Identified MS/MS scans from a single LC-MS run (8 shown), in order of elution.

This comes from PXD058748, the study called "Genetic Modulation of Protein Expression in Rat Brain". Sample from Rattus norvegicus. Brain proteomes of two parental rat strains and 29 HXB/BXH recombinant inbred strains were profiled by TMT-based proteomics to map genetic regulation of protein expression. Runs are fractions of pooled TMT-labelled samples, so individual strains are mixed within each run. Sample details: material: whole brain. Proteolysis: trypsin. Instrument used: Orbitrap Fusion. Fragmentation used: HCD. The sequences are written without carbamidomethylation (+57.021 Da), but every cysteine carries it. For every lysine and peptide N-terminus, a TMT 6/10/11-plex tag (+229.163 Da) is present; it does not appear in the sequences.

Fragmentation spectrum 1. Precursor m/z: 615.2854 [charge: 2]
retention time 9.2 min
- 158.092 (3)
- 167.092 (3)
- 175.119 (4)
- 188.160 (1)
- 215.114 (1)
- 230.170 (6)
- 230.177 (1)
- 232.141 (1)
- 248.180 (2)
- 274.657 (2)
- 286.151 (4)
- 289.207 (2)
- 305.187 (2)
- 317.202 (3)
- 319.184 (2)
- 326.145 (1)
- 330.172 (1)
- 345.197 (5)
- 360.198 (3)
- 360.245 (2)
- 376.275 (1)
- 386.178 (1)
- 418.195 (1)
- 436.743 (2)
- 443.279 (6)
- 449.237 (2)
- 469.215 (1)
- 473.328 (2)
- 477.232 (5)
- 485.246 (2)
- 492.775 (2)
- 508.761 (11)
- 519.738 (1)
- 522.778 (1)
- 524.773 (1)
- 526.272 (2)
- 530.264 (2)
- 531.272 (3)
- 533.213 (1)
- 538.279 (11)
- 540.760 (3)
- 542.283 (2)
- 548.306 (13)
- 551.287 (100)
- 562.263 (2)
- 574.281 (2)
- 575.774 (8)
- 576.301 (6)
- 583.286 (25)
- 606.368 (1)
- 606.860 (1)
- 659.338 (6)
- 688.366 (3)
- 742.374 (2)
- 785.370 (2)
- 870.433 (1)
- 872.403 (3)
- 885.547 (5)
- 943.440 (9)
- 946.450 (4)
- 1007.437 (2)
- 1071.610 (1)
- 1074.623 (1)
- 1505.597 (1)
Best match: SCVM[Oxidation]M[Oxidation]QGR
Estimated confidence: fairly confident, 90%
Mods: oxidation on M4 and oxidation on M5 | Explained intensity: 25% | Residues the ladder does not order: none
Ions assigned:
y1	175.119
y2	232.141
y3	360.198
b1	317.202
b2	477.232
b3	576.301
y1-NH3	158.092
y2-NH3	215.114
b4-CH4SO	659.338
a1	289.207
a2	449.237
a3	548.306
prec-CH4SO^2+	583.286
cleaved tag	230.170

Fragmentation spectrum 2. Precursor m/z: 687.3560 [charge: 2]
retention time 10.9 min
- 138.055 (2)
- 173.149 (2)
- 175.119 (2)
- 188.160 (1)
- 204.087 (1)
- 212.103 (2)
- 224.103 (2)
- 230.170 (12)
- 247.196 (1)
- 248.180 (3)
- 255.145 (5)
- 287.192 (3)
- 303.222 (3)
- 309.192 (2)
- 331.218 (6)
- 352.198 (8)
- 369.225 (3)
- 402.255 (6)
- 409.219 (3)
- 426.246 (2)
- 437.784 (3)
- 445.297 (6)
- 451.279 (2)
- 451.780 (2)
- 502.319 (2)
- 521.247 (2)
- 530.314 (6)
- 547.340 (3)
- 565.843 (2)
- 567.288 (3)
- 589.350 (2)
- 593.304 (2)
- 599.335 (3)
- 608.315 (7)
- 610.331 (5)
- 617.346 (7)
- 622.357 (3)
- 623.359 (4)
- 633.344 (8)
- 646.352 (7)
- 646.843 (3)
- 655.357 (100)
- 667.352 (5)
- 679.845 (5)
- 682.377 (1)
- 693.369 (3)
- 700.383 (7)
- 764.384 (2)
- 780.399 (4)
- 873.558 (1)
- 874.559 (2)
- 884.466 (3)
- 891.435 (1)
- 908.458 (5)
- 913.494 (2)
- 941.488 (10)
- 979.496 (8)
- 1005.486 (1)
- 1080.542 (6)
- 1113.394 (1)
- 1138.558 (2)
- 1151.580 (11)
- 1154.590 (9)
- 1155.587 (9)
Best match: TAQSM[Oxidation]PSGPPR
Estimated confidence: confident, 99%
Mods: oxidation on M5 | Explained intensity: 63% | Residues the ladder does not order: P6-S7
Ions assigned:
y1	175.119
y3	369.225
y4	426.246
y6	610.331
b1	331.218
b2	402.255
b3	530.314
b4	617.346
b5	764.384
b8	1005.486
y2-NH3	255.145
y3-NH3	352.198
y4-NH3	409.219
y6-NH3	593.304
y7-CH4SO	693.369
y8-CH4SO	780.399
y9-CH4SO	908.458
y10-CH4SO	979.496
b4-H2O	599.335
b5-CH4SO	700.383
b7-CH4SO	884.466
b8-CH4SO	941.488
a1	303.222
a3	502.319
a4	589.350
prec-CH4SO^2+	655.357
cleaved tag	230.170

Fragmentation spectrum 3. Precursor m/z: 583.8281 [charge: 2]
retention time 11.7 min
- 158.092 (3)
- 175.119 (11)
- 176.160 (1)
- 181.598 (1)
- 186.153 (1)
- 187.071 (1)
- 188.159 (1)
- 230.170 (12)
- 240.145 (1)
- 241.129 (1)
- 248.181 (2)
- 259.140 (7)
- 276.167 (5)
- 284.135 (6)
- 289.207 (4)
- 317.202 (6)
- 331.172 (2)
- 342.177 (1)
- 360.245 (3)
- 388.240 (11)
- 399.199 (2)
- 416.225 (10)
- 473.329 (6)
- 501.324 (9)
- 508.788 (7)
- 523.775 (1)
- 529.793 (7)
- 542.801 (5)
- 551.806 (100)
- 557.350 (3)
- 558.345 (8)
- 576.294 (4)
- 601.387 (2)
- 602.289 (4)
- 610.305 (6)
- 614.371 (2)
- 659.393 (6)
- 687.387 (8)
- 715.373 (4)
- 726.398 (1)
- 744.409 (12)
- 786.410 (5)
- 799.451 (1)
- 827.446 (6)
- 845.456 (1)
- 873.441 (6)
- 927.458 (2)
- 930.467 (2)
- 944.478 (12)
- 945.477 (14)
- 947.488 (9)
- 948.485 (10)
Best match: VIDGPHSGR
Estimated confidence: fairly confident, 85%
Mods: only the fixed ones | Explained intensity: 10% | Residues the ladder does not order: V1-D3, P5-G8
Ions assigned:
y1	175.119
y6	610.305
b3	557.350
b4	614.371
y1-NH3	158.092
cleaved tag	230.170

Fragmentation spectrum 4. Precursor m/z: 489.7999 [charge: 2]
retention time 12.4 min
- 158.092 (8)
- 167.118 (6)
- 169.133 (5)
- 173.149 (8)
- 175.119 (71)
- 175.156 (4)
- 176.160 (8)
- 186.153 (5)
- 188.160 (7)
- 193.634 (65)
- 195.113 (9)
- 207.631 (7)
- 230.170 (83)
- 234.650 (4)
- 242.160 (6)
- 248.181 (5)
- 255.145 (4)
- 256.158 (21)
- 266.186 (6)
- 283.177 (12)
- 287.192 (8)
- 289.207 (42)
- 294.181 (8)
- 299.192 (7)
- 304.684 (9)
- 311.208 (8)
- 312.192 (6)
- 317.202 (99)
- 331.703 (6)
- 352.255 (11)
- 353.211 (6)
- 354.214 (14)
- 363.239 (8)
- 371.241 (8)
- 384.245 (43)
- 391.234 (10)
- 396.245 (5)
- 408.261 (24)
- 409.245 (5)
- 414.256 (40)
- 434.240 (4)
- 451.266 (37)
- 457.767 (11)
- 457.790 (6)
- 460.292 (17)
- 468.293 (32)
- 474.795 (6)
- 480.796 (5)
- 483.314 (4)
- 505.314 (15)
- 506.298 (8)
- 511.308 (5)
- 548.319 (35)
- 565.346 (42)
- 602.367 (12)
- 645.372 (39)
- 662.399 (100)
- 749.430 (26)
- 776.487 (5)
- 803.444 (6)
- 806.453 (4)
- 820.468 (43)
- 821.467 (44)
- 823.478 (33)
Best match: SPPPPVR
Estimated confidence: fairly confident, 95%
Mods: only the fixed ones | Explained intensity: 58% | Residues the ladder does not order: P5-V6
Ions assigned:
y1	175.119
y3	371.241
y4	468.293
y4^2+	234.650
y5	565.346
y5^2+	283.177
y6	662.399
y6^2+	331.703
b1	317.202
b2	414.256
b3	511.308
y1-NH3	158.092
y3-NH3	354.214
y4-NH3	451.266
y5-NH3	548.319
y6-NH3	645.372
b2-H2O	396.245
a1	289.207
a3	483.314
prec-H2O^2+	480.796
int. PP-CO	167.118
int. PP	195.113
int. PPV	294.181
int. PPPV	391.234
cleaved tag	230.170

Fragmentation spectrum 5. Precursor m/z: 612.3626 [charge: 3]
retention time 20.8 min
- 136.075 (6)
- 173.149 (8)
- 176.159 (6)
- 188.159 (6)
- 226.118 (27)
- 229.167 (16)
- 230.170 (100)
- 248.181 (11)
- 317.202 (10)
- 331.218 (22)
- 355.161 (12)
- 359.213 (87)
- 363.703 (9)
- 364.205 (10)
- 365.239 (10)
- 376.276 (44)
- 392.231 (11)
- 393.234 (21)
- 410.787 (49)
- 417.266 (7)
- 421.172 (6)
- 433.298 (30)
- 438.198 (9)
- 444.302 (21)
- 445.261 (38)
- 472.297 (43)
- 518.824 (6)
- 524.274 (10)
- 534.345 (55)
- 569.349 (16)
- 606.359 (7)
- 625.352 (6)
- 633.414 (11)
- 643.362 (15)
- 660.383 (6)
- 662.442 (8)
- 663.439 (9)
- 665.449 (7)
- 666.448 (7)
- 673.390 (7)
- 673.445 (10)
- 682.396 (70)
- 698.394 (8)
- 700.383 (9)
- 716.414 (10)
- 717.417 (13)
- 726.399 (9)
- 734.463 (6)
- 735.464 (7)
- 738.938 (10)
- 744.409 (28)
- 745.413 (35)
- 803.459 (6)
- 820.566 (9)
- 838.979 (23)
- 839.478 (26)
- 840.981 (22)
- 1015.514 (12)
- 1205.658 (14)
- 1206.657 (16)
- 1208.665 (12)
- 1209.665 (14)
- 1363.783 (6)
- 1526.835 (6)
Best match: EIPETTDSKK
Estimated confidence: confident, 99%
Mods: only the fixed ones | Explained intensity: 45% | Residues the ladder does not order: T6-D7, S8-K9
Ions assigned:
y1	376.276
y3	820.566
y3^2+	410.787
y5^2+	518.824
y8	1363.783
y8^2+	682.396
y9^2+	738.938
b1	359.213
b2	472.297
b3	569.349
b4	698.394
b7	1015.514
y7-NH3^2+	625.352
y8-H2O^2+	673.390
a1	331.218
a2	444.302
prec-H2O^3+	606.359
cleaved tag	230.170
Likely co-fragmented peptide: SQPTTPQETVTGK/3 at m/z 611.34, with y2 433.298, b2 445.261, y3 534.345, y4 633.414, b4 643.362, y5 734.463, b5 744.409

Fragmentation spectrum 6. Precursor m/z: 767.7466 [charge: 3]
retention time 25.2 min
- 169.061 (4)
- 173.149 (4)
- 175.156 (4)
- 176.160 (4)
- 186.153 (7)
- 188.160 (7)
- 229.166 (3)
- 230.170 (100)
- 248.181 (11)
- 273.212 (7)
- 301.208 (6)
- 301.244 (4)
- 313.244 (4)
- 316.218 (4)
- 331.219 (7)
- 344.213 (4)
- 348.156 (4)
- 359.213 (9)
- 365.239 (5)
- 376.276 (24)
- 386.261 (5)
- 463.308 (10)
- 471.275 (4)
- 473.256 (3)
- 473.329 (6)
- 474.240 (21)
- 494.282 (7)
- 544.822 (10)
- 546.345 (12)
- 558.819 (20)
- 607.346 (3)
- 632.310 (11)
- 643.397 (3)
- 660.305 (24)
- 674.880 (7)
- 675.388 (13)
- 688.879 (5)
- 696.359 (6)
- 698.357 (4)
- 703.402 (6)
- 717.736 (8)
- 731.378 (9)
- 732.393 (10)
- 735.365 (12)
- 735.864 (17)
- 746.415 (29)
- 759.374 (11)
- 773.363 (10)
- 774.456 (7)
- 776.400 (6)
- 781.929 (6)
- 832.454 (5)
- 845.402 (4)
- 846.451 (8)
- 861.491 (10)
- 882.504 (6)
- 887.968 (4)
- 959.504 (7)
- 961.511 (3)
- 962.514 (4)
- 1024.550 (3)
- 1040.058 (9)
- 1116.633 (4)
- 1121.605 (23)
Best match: EDGEVKPYSVEM[Oxidation]SK
Estimated confidence: confident, 99%
Mods: oxidation on M12 | Explained intensity: 63% | Residues the ladder does not order: G3-E4
Ions assigned:
y1	376.276
y2	463.308
b1	359.213
b2	474.240
b4	660.305
b5	759.374
b6	1116.633
b6^2+	558.819
b7^2+	607.346
b8^2+	688.879
b9^2+	732.393
b10^2+	781.929
b11^2+	846.451
y3-CH4SO	546.345
y4-CH4SO	675.388
y5-CH4SO	774.456
y6-CH4SO	861.491
y7-CH4SO	1024.550
y8-CH4SO	1121.605
a1	331.219
a4	632.310
a5	731.378
prec-CH4SO^3+	746.415
int. PYS	348.156
int. GEVK	643.397
cleaved tag	230.170

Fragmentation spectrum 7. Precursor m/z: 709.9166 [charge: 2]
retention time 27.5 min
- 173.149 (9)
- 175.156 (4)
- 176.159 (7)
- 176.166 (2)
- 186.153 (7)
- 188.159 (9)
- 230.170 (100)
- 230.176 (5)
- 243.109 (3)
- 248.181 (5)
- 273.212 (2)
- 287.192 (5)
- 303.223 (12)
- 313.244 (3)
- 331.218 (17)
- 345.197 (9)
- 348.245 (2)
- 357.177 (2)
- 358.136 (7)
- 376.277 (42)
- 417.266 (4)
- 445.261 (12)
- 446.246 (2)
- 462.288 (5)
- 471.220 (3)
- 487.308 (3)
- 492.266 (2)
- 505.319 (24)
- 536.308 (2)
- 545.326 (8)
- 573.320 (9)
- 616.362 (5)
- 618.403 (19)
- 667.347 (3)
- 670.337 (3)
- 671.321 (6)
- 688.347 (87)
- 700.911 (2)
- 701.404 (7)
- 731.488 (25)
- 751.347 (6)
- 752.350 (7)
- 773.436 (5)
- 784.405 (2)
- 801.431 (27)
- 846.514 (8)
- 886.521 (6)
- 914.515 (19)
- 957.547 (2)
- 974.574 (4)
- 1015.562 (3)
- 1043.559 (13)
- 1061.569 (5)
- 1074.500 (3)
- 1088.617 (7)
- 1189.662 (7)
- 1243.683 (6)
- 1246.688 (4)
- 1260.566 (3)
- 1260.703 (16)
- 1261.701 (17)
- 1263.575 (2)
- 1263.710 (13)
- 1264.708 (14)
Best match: TNQDLLEK
Estimated confidence: confident, 99%
Mods: only the fixed ones | Explained intensity: 72% | Residues the ladder does not order: none
Ions assigned:
y1	376.277
y2	505.319
y3	618.403
y4	731.488
y5	846.514
y6	974.574
y7	1088.617
b1	331.218
b2	445.261
b3	573.320
b4	688.347
b5	801.431
b6	914.515
b7	1043.559
y2-H2O	487.308
y6-NH3	957.547
b4-H2O	670.337
b4-NH3	671.321
b5-NH3	784.405
a1	303.223
a2	417.266
a3	545.326
a5	773.436
a6	886.521
a7	1015.562
prec-H2O^2+	700.911
prec-NH3^2+	701.404
int. NQ	243.109
int. QDL	357.177
int. NQD	358.136
int. NQDL	471.220
cleaved tag	230.170

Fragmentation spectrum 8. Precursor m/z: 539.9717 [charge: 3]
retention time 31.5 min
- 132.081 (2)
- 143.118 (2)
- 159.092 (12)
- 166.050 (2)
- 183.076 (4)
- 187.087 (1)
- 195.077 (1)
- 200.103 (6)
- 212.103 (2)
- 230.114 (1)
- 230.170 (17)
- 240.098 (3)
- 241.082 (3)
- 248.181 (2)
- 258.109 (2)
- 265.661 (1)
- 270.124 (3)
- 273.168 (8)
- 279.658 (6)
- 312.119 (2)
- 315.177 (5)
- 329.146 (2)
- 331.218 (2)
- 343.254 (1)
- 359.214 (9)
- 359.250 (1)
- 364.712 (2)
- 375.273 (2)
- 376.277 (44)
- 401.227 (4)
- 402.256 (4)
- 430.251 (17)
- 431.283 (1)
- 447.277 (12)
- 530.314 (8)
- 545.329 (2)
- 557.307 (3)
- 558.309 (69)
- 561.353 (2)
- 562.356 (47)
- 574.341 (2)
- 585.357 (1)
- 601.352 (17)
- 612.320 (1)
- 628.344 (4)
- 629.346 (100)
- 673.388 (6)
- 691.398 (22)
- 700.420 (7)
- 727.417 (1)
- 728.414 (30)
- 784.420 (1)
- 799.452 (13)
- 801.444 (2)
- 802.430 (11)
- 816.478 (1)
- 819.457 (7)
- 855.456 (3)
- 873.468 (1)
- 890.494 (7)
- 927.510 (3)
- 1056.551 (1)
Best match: EAQAVAQEWK
Estimated confidence: confident, 99%
Mods: only the fixed ones | Explained intensity: 87% | Residues the ladder does not order: none
Ions assigned:
y1	376.277
y2	562.356
y3	691.398
y4	819.457
y5	890.494
b1	359.214
b2	430.251
b3	558.309
b4	629.346
b5	728.414
b6	799.452
b7	927.510
b8	1056.551
y1-NH3	359.250
y2-NH3	545.329
y2-NH3^2+	273.168
y3-H2O	673.388
y4-H2O	801.444
y4-NH3	802.430
y4-H2O^2+	401.227
y5-NH3	873.468
b4-NH3	612.320
a1	331.218
a2	402.256
a3	530.314
a4	601.352
a5	700.420
int. AQ	200.103
int. QE-CO	230.114
int. QE-H2O	240.098
int. QE	258.109
int. AQE	329.146
immonium W	159.092
cleaved tag	230.170